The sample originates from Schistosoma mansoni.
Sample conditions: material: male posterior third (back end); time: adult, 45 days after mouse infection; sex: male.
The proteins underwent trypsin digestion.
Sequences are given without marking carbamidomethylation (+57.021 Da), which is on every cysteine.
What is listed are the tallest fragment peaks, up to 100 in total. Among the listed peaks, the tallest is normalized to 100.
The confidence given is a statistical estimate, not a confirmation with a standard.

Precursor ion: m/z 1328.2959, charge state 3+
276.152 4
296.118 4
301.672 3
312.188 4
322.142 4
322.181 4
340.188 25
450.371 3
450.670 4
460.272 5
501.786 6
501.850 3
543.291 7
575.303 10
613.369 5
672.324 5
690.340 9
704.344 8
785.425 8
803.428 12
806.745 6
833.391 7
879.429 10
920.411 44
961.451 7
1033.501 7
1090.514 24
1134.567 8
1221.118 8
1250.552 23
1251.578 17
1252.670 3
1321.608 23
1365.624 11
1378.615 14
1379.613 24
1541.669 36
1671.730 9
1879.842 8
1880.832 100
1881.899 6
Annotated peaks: 276.15 y2 +EK; 460.27 y4 +AI; 575.30 y5 +D; 704.34 y6 +E; 833.39 y7 +E; 920.41 y8 +S; 1033.50 y9 +L; 1090.51 y10 +G; 1250.55 y11 +C; 1321.61 y12 +A; 1378.62 y13 +G; 1541.67 y14 +Y; 1880.83 y17 +PLE; 690.34 b7; 803.43 b8 +L; 543.29 b6-H2O; 672.32 b7-H2O; 785.43 b8-H2O; 1251.58 b12-H2O; 1365.62 b13-H2O; 312.19 internal TPL; 340.19 internal PLE
Call: LFAGATELTDYSNVATTVFTPLEYGACGLSEEDAIEK
Match probability: 0.90
Modifications: only the fixed ones
Monoisotopic mass: 3981.8718 Da
Bonds covered: 15 of 36
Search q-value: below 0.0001
Precursor neutral mass: 3981.866 Da
Residues the ladder does not order: L1-E7, T9-T20, P21-E23, A34-I35, E36-K37